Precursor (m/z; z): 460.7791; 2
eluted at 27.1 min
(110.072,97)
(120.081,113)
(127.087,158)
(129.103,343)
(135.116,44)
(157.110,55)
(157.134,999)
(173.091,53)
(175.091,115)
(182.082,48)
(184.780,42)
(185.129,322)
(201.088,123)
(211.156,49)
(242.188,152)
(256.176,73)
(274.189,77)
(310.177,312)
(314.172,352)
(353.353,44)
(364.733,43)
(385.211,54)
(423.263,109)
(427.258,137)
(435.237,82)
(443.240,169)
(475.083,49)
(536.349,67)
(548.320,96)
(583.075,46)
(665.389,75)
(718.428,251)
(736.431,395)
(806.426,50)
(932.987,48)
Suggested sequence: AIAEIIKY (0.99)
PTMs: none
Calculated monoisotopic mass: 919.5379 Da
Precursor error: +6.3 ppm
Explained intensity: 66%
Backbone bonds with an ion: 6 of 7
Precursor neutral mass: 919.544 Da
Termini: one end was not made by the enzyme
Stretches of unproven order: A1-I2
Peak assignments:
a(2) 157.134
y(6) 736.431
int(IAE) 314.172
b(2) 185.129
y(2) 310.177
y(6)-H2O 718.428
int(IK) 242.188
int(IAEI) 427.258
int(AE) 201.088
y(3) 423.263
y(5) 665.389
y(4) 536.349
b(4) 385.211
int(AE-CO) 173.091
y(1) 182.082

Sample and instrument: The material is from Desulfofundulus sp. TPOSR. The enzyme used for digestion was trypsin. Instrument: Orbitrap Exploris 480; fragmentation: HCD.